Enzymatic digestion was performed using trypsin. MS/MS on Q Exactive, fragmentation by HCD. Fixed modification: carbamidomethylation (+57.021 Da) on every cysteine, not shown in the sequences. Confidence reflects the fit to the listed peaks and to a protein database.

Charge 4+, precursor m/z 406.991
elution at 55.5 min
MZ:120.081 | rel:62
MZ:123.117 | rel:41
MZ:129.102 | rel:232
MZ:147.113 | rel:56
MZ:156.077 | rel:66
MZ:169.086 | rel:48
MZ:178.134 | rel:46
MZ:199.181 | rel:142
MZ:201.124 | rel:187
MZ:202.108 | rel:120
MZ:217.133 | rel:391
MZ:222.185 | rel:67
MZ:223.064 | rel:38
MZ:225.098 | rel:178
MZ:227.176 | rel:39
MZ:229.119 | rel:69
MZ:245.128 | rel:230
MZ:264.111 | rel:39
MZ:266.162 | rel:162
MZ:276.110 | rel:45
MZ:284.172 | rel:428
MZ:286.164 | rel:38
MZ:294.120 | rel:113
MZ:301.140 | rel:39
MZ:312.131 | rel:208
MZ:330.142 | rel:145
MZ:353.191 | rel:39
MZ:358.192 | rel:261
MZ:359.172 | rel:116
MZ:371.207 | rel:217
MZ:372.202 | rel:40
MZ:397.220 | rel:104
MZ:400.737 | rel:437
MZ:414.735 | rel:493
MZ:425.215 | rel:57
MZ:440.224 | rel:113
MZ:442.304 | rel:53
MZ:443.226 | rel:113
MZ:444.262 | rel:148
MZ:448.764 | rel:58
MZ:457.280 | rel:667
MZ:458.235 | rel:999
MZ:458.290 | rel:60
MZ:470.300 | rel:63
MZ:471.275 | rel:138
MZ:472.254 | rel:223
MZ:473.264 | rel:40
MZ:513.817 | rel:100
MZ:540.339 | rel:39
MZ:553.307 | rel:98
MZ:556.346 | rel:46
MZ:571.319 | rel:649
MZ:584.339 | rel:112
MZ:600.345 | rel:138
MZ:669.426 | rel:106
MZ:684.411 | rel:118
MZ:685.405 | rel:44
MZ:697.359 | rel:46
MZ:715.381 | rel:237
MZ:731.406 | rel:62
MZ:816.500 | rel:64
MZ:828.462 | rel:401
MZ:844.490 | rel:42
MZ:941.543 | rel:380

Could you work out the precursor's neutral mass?
The expression (m/z − 1.00728) × 4 evaluates to 1623.935 Da.

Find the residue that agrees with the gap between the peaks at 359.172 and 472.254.
The match is leucine or isoleucine (L/I): gap 113.082, residue mass 113.084.

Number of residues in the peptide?
The peptide is 15 residues long.

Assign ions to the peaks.
147.113 [y1 +K]; 284.172 [y2 +H]; 371.207 [y3 +S]; 458.235 [y4 +S]; 571.319 [y5 +L]; 286.164 [y5 2+]; 684.411 [y6 +I]; 245.128 [b2 +PF]; 359.172 [b4 +GG]; 472.254 [b5 +L]; 600.345 [b6 +K]; 715.381 [b7 +D]; 358.192 [b7 2+]; 828.462 [b8 +I]; 414.735 [b8 2+]; 941.543 [b9 +L]; 471.275 [b9 2+]; 129.102 [y1-H2O]; 266.162 [y2-H2O]; 353.191 [y3-H2O]; 440.224 [y4-H2O]; 553.307 [y5-H2O]; 731.406 [b14-NH3 2+]; 217.133 [a2]; 444.262 [a5]; 199.181 [internal IL-CO]; 201.124 [internal LS]; 225.098 [internal SH]; 227.176 [internal IL]; 229.119 [internal DI]; 294.120 [internal SSH-H2O]; 312.131 [internal SSH]; 425.215 [internal LSSH]; 470.300 [internal LKDI]; 120.081 [immonium F]

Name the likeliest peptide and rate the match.
PFGGLKDILILSSHK, 0.99